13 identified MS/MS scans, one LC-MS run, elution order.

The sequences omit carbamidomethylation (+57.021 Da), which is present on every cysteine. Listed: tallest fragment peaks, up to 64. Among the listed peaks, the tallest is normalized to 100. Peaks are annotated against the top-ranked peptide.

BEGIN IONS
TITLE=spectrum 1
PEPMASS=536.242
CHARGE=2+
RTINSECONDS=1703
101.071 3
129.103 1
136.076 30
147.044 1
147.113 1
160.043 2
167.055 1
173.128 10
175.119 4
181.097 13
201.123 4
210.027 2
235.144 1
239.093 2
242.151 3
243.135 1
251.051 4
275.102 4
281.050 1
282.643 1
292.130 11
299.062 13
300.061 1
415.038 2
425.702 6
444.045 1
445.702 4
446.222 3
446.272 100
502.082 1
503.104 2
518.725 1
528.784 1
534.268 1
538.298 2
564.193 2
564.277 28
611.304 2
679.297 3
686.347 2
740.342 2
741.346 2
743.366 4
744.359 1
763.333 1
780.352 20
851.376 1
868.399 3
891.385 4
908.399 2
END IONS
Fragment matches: 175.119 -> y1 +R, 564.277 -> y4 +PYE, 282.643 -> y4++, 679.297 -> y5 +D, 780.352 -> y6 +T, 908.399 -> y7 +Q, 292.130 -> b2 +YQ, 763.333 -> y6-NH3, 891.385 -> y7-NH3, 445.702 -> y7-H2O++, 275.102 -> b2-NH3, 101.071 -> Imm-Q, 136.076 -> Imm-Y
Best match: YQTDPYER
Posterior probability: 99%
Mods: none | Elemental formula: C47H66N12O17 | Protein: Peptidyl-prolyl cis-trans isomerase (Ppil4, D4AEG3)

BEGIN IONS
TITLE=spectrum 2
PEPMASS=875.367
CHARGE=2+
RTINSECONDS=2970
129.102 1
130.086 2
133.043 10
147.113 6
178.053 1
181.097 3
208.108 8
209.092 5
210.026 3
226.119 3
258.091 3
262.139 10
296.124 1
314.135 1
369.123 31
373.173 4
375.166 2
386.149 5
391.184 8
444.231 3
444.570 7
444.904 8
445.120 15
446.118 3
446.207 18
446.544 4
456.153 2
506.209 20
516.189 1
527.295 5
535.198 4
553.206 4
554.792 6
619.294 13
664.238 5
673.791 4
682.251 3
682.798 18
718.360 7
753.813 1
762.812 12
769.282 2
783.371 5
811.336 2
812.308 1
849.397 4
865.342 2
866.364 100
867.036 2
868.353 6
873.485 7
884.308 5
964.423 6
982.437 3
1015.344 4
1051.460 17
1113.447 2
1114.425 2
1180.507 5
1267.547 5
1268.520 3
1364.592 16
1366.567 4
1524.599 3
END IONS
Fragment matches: 147.113 -> y1 +K, 262.139 -> y2 +D, 391.184 -> y3 +E, 506.209 -> y4 +D, 619.294 -> y5 +I, 718.360 -> y6 +V, 849.397 -> y7 +M, 964.423 -> y8 +D, 1051.460 -> y9 +S, 1180.507 -> y10 +E, 1267.547 -> y11 +S, 1364.592 -> y12 +P, 682.798 -> y12++, 1524.599 -> y13 +C, 762.812 -> y13++, 811.336 -> y14++ +P, 226.119 -> b2 +QP, 386.149 -> b3 +C, 129.102 -> y1-H2O, 130.086 -> y1-NH3, 373.173 -> y3-H2O, 673.791 -> y12-H2O++, 753.813 -> y13-H2O++, 208.108 -> b2-H2O, 209.092 -> b2-NH3, 369.123 -> b3-NH3, 553.206 -> b5-NH3, 682.251 -> b6-NH3, 769.282 -> b7-NH3, 884.308 -> b8-NH3, 1015.344 -> b9-NH3, 1113.447 -> b10-H2O, 1114.425 -> b10-NH3, 866.364 -> p-H2O++, 258.091 -> internal-PC, 296.124 -> internal-PSE-H2O, 314.135 -> internal-PSE, 516.189 -> internal-PSESD, 133.043 -> Imm-C(cam)
Best match: QPCPSESDMVIDEDK
Posterior probability: 99%
Mods: only the fixed ones | Elemental formula: C70H112N18O30S2 | Protein: PC4 and SFRS1-interacting protein (Psip1, Q812D1)

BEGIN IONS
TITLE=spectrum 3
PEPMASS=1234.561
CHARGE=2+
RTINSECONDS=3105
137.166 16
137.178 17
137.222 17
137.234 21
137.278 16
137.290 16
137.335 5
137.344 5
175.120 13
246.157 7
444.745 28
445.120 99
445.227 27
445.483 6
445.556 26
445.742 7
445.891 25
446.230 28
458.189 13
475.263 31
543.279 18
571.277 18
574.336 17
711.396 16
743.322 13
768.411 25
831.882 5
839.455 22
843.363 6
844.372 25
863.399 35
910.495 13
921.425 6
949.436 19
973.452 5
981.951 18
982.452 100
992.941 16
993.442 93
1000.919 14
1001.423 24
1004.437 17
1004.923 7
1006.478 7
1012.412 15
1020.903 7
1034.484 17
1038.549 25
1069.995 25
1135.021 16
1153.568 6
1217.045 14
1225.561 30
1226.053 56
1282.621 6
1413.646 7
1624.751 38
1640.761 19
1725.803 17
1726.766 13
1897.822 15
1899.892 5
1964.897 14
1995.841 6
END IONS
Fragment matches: 175.120 -> y1 +R, 246.157 -> y2 +A, 475.263 -> y4 +TQ, 574.336 -> y5 +V, 711.396 -> y6 +H, 768.411 -> y7 +G, 839.455 -> y8 +A, 910.495 -> y9 +A, 1038.549 -> y10 +Q, 1153.568 -> y11 +D, 1282.621 -> y12 +E, 1413.646 -> y13 +M, 1624.751 -> y15 +PN, 1725.803 -> y16 +T, 863.399 -> y16++, 1897.822 -> y18 +GD, 949.436 -> y18++, 1034.484 -> y20++ +GI, 1069.995 -> y21++ +A, 458.189 -> b5, 571.277 -> b6 +I, 743.322 -> b8 +GD, 844.372 -> b9 +T, 543.279 -> a6, 1225.561 -> p-H2O++, 1226.053 -> p-NH3++
Best match: AEEAGIGDTPNMEDQAAGHVTQAR
Posterior probability: 99%
Mods: none | Elemental formula: C99H158N32O40S

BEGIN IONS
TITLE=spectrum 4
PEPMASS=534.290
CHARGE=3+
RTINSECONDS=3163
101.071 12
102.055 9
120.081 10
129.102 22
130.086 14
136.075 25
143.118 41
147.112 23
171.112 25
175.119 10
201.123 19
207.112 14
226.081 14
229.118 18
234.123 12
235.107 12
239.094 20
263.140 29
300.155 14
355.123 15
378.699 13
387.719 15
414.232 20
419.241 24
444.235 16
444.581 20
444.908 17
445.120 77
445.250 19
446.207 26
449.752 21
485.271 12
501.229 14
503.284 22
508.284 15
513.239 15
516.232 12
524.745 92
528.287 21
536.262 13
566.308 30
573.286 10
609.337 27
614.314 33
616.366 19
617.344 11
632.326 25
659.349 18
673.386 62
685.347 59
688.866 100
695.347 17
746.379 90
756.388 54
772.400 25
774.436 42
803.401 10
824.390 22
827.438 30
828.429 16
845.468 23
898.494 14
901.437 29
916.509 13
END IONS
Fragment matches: 147.112 -> y1 +K, 503.284 -> y4 +EQV, 616.366 -> y5 +L, 673.386 -> y6 +G, 774.436 -> y7 +T, 387.719 -> y7++, 845.468 -> y8 +A, 916.509 -> y9 +A, 501.229 -> b5, 614.314 -> b6 +L, 685.347 -> b7 +A, 756.388 -> b8 +A, 378.699 -> b8++, 129.102 -> y1-H2O, 130.086 -> y1-NH3, 485.271 -> y4-H2O, 414.232 -> y8-H2O++, 898.494 -> y9-H2O, 449.752 -> y9-H2O++, 528.287 -> p-H2O+++, 300.155 -> internal-ADL, 101.071 -> Imm-Q, 102.055 -> Imm-E
Best match: KADADLAAATGLEQVK
Posterior probability: 99%
Mods: none | Elemental formula: C68H117N19O25

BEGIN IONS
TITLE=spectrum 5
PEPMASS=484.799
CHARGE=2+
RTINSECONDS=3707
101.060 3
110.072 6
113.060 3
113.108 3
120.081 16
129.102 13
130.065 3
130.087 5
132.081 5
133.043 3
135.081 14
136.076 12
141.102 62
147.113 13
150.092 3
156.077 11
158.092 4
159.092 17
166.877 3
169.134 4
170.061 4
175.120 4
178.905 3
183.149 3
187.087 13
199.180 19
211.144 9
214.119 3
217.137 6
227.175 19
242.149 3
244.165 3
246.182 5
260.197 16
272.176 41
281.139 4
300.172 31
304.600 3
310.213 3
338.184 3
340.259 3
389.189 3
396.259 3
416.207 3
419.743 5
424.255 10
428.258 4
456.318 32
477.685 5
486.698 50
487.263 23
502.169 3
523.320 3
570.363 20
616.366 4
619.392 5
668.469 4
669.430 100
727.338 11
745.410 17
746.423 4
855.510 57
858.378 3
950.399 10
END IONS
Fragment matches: 147.113 -> y1 +K, 246.182 -> y2 +V, 456.318 -> y4 +PL, 570.363 -> y5 +N, 669.430 -> y6 +V, 855.510 -> y7 +W, 428.258 -> y7++, 300.172 -> b2 +IW, 129.102 -> y1-H2O, 130.087 -> y1-NH3, 419.743 -> y7-NH3++, 272.176 -> a2, 183.149 -> internal-PL-CO, 211.144 -> internal-PL, 214.119 -> internal-VN, 310.213 -> internal-PLV, 424.255 -> internal-VNPL, 159.092 -> Imm-W
Best match: IWVNPLVK
Posterior probability: 99%
Mods: none | Elemental formula: C48H77N11O10 | Protein: FERM domain-containing protein 3 (Frmd3, A0A8I5ZT99)

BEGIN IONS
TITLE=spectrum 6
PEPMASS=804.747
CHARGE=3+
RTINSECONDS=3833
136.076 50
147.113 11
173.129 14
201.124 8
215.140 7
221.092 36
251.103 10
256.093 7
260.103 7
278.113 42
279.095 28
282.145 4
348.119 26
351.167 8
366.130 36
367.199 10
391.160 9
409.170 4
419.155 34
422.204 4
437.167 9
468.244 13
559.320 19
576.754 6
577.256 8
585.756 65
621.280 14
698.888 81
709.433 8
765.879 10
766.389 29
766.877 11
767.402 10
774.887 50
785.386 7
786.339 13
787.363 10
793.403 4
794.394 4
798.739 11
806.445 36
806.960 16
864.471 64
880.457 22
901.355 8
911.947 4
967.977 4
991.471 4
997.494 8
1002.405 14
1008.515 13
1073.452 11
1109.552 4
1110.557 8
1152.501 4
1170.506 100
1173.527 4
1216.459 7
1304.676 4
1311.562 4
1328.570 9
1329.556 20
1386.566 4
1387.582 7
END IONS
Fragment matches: 147.113 -> y1 +K, 367.199 -> y3 +GY, 468.244 -> y4 +T, 880.457 -> y8, 1008.515 -> y9 +Q, 1109.552 -> y10 +T, 774.887 -> y15++, 201.124 -> b2 +SI, 864.471 -> b7, 765.879 -> y15-H2O++, 173.129 -> a2, 798.739 -> p-H2O+++, 282.145 -> internal-PPS, 136.076 -> Imm-Y
Best match: SIVIHWQPPSSATQNGQITGYK
Posterior probability: 90%
Mods: none | Elemental formula: C108H166N30O33 | Protein: Neogenin (Neo1, P97603)

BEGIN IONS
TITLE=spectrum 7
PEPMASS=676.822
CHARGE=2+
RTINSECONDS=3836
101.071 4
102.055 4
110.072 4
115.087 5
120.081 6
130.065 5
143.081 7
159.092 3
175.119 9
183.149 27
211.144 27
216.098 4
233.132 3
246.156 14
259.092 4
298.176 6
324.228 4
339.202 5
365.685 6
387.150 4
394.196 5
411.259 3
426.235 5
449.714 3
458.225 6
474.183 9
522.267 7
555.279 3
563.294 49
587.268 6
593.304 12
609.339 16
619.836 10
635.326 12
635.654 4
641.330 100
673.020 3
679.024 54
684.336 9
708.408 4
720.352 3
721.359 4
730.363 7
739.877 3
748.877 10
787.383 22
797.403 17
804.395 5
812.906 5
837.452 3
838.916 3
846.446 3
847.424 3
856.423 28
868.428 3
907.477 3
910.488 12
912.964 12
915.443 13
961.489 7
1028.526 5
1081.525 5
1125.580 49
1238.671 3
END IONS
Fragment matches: 609.339 -> y5, 708.408 -> y6 +V, 837.452 -> y7 +E, 1081.525 -> y9 +DE, 143.081 -> b2 +AA, 387.150 -> b4 +ED, 115.087 -> a2, 102.055 -> Imm-E, 120.081 -> Imm-F
Best match: AAEDEEVPAFFK
Posterior probability: 90%
Mods: none | Elemental formula: C62H89N13O21 | Protein: Dihydropyrimidinase-related protein 2 (Dpysl2, A0A8I6ANE0)

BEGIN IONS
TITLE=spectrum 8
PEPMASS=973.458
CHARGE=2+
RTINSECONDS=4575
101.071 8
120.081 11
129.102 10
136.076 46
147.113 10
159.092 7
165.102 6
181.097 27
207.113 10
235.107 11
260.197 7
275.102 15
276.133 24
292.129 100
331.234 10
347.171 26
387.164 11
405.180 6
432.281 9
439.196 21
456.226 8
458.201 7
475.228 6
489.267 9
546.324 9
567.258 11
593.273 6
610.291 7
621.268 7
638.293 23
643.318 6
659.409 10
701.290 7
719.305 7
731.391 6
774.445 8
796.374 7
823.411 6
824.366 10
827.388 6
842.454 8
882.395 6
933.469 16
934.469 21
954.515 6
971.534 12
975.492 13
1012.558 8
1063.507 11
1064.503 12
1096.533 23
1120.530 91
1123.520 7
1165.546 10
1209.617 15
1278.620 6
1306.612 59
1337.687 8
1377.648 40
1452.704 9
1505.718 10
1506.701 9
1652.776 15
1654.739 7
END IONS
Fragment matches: 147.113 -> y1 +K, 489.267 -> y4 +NVE, 731.391 -> y6 +EI, 933.469 -> y8 +AM, 1096.533 -> y9 +Y, 1209.617 -> y10 +I, 1337.687 -> y12 +GA, 1452.704 -> y13 +D, 235.107 -> b2 +SF, 129.102 -> y1-H2O, 1505.718 -> y14-H2O, 1506.701 -> y14-NH3, 405.180 -> b4-H2O, 719.305 -> b8-H2O, 207.113 -> a2, 120.081 -> Imm-F, 136.076 -> Imm-Y
Best match: SFSTADGAIYAMEINVEK
Posterior probability: 90%
Mods: none | Elemental formula: C85H132N20O30S | Protein: Paralemmin A kinase anchor protein (Pakap, A0A8I6A5A3)
Likely also present: YQFQAWGECDLNTALK, 2+, precursor 972.45. Ions: 260.197 -> y2, 292.129 -> b2, 331.234 -> y3, 432.281 -> y4, 439.196 -> b3, 546.324 -> y5, 567.258 -> b4, 638.293 -> b5, 659.409 -> y6, 824.366 -> b6, 934.469 -> y8, 1063.507 -> y9, 1120.530 -> y10, 1306.612 -> y11, 1377.648 -> y12, 1652.776 -> y14

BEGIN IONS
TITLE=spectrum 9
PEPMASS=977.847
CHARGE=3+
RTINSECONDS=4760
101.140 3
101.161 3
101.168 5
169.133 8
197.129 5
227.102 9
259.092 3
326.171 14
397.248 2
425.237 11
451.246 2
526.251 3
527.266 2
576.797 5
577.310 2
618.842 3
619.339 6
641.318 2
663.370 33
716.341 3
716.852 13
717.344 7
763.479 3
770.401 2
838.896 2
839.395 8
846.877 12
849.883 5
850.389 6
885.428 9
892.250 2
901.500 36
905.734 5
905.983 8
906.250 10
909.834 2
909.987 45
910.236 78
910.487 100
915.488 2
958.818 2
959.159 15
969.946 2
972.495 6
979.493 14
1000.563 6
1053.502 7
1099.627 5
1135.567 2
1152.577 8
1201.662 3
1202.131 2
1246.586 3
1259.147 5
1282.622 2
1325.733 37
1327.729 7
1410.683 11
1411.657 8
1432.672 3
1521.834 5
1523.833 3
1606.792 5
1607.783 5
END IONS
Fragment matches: 577.310 -> y5, 901.500 -> y8 +PVQ, 451.246 -> y8++, 1000.563 -> y9 +V, 1099.627 -> y10 +V, 1325.733 -> y12 +PE, 663.370 -> y12++, 1521.834 -> y14 +PV, 770.401 -> b8, 885.428 -> b9 +D, 1053.502 -> b11 +PA, 1152.577 -> b12 +V, 1410.683 -> b14 +EE, 1606.792 -> b16 +PV, 1135.567 -> b12-NH3, 326.171 -> internal-EPV, 425.237 -> internal-VPEV, 526.251 -> internal-PAVEE, 1607.783 -> b16 isotope
Best match: QAALLGSEDPAVEEPVPEVVPVQVETTK
Posterior probability: 90%
Mods: none | Elemental formula: C129H211N31O46 | Protein: Bromodomain-containing protein 9 (Brd9, D4ACF5)

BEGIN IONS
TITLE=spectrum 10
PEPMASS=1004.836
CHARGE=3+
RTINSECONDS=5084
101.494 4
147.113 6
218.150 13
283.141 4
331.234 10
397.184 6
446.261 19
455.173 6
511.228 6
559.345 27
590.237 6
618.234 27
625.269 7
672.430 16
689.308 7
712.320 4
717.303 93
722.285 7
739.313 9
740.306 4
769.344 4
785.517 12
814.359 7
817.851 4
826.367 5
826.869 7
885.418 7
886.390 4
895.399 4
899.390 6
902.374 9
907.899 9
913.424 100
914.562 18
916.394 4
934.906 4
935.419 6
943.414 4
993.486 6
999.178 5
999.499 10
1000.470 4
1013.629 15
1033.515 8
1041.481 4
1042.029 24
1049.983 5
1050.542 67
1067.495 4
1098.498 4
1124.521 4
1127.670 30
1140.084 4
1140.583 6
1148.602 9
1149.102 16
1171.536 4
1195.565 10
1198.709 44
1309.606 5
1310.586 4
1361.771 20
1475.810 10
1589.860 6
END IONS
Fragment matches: 147.113 -> y1 +K, 218.150 -> y2 +A, 331.234 -> y3 +I, 446.261 -> y4 +D, 559.345 -> y5 +L, 672.430 -> y6 +I, 785.517 -> y7 +L, 914.562 -> y8 +E, 1013.629 -> y9 +V, 1127.670 -> y10 +N, 1198.709 -> y11 +A, 1361.771 -> y12 +Y, 1475.810 -> y13 +N, 1589.860 -> y14 +N, 1050.542 -> y20++, 1148.602 -> y22++ +PV, 455.173 -> b4, 618.234 -> b5 +Y, 717.303 -> b6 +V, 814.359 -> b7 +P, 913.424 -> b8 +V, 1067.495 -> b10 +PG, 1124.521 -> b11 +G, 1195.565 -> b12 +A, 1309.606 -> b13 +N, 712.320 -> b14++ +N, 769.344 -> b15++ +N, 826.367 -> b16++ +N, 907.899 -> b17++ +Y, 943.414 -> b18++ +A, 1049.983 -> b20++ +NV, 1042.029 -> y20-NH3++, 1140.084 -> y22-NH3++, 817.851 -> b16-NH3++, 899.390 -> b17-NH3++, 934.906 -> b18-NH3++, 590.237 -> a5, 689.308 -> a6, 283.141 -> internal-PGGA, 397.184 -> internal-PGGAN, 511.228 -> internal-PGGANN, 826.869 -> b16++ isotope, 1140.583 -> y22-NH3++ isotope, 1149.102 -> y22++ isotope
Best match: MADHYVPVPGGANNNNYANVELILDIAK
Posterior probability: 99%
Mods: none | Elemental formula: C133H206N36O42S | Protein: Acetyl-CoA carboxylase 1 (Acaca, P11497)

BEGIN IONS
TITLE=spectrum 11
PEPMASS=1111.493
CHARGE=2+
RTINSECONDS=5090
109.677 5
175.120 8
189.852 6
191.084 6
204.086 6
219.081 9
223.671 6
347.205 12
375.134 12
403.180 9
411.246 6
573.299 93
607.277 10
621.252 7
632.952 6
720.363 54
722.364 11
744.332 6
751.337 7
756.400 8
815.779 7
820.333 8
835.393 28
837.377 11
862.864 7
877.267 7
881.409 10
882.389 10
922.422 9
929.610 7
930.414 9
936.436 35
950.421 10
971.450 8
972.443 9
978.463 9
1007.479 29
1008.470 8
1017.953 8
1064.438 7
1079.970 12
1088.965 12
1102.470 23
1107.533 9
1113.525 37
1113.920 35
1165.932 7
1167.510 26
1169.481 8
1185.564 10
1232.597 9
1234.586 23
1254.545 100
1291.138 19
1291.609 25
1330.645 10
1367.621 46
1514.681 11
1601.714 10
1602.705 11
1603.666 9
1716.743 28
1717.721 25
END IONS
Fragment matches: 175.120 -> y1 +R, 347.205 -> y3 +AT, 573.299 -> y5 +PE, 720.363 -> y6 +F, 835.393 -> y7 +D, 936.436 -> y8 +T, 1007.479 -> y9 +A, 1167.510 -> y10 +C, 1254.545 -> y11 +S, 1367.621 -> y12 +I, 1514.681 -> y13 +F, 1601.714 -> y14 +S, 1716.743 -> y15 +D, 219.081 -> b2 +SM, 621.252 -> b6, 375.134 -> b4-H2O, 950.421 -> b9-H2O, 191.084 -> a2, 1102.470 -> p-H2O++, 403.180 -> internal-SSID, 1602.705 -> y14 isotope
Best match: SMSSIDSFISCATDFPEATR
Posterior probability: 99%
Mods: only the fixed ones | Elemental formula: C93H144N24O35S2 | Protein: Potassium voltage-gated channel subfamily B member 1 (Kcnb1, P15387)

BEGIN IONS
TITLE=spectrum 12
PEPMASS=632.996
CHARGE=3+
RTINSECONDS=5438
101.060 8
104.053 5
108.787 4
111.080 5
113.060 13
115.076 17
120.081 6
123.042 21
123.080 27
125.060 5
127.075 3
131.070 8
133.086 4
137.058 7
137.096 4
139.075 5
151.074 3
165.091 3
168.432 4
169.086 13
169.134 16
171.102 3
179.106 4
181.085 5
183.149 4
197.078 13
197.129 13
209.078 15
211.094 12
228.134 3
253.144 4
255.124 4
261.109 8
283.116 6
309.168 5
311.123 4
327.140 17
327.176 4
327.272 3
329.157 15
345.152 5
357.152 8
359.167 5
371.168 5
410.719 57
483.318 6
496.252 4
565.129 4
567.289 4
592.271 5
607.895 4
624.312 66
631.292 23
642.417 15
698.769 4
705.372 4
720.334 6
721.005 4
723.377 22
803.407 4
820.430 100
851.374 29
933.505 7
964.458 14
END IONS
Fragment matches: 496.252 -> y4, 567.289 -> y5 +A, 624.312 -> y6 +G, 723.377 -> y7 +V, 820.430 -> y8 +P, 410.719 -> y8++, 933.505 -> y9 +L, 720.334 -> b6, 851.374 -> b7 +M, 964.458 -> b8 +I, 705.372 -> y7-H2O, 803.407 -> y8-NH3, 169.134 -> internal-PV-CO, 197.129 -> internal-PV, 228.134 -> internal-VGA, 104.053 -> Imm-M, 120.081 -> Imm-F
Best match: LAMQEFMILPVGASSFR
Posterior probability: 99%
Mods: none | Elemental formula: C86H137N21O23S2

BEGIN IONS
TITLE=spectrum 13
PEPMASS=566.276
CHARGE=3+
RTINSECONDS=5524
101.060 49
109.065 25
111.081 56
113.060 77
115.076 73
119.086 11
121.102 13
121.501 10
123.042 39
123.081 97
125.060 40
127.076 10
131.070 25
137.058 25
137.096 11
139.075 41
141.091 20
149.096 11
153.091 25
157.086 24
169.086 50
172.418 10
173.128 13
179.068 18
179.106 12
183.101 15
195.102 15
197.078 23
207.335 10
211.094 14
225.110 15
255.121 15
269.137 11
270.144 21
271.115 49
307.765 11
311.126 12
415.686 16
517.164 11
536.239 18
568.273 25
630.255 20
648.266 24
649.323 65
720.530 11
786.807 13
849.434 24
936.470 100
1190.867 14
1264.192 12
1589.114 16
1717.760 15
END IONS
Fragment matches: 536.239 -> y4, 649.323 -> y5 +L, 849.434 -> y7 +SL, 936.470 -> y8 +S, 648.266 -> b6, 630.255 -> b6-H2O
Best match: CSDATLLSSLLEEMK
Posterior probability: 90%
Mods: only the fixed ones | Elemental formula: C70H121N17O27S2 | Protein: AP-3 complex subunit delta-1 (Ap3d1, F7F0K5)

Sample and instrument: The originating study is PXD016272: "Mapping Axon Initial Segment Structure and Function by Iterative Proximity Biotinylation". Taxon: Rattus norvegicus. Proteins were proteolysed with trypsin. The technique used to fragment the peptides was HCD.